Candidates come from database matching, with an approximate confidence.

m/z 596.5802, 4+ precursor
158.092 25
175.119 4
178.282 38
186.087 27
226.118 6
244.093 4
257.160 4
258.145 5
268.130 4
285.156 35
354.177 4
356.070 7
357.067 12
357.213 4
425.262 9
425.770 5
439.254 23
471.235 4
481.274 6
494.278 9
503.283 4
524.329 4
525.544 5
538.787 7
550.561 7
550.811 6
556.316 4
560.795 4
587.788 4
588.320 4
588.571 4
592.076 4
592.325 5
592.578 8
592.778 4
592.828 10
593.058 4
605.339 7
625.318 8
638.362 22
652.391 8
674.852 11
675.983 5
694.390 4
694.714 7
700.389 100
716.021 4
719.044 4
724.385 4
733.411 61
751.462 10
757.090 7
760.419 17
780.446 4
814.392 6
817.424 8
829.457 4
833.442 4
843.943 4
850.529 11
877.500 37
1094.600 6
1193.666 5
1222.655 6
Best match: NAVWVRPIVVEDQPQQVHIR
ID confidence: 99%
Formula: C107H171N33O29 | Error: -0.1 ppm | Share of listed intensity explained: 67% | Bond coverage: 17 of 19 | Measured neutral mass: 2382.292 Da | Residues whose order the peaks leave open: P7-I8, H18-I19
Labelled peaks: a2 158.09; y1 175.12; b2 186.09; internal QP 226.12; internal DQ 244.09; a3 257.16; b3-NH3 268.13; b3 285.16; internal QPQ 354.18; y3 425.26; y7(2+) 439.25; b4 471.24; y8(2+) 503.28; y4 524.33; y17(4+) 525.54; y9(2+) 560.80; parent-H2O(4+) 592.08; parent-NH3(4+) 592.33; parent-NH3(4+) isotope 592.58; parent-NH3(4+) 2nd isotope 592.83; y15(3+) 605.34; y10(2+) 625.32; y16(3+) 638.36; y5 652.39; y11(2+) 674.85; y17(3+) 700.39; y12(2+) 724.39; y18(3+) 733.41; y19(3+) 757.09; y6 780.45; y14(2+) 829.46; y7 877.50

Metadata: Sampled organism(s): Bacillus subtilis subsp. subtilis str. 168. Sample details: strain: 168; material: cells, soluble proteome; treatment: in-cell crosslinking with DSSO; extract: crosslinked peptides enriched by cation exchange and size exclusion chromatography. Proteins were cut into peptides with trypsin. Spectra from Orbitrap Fusion Lumos.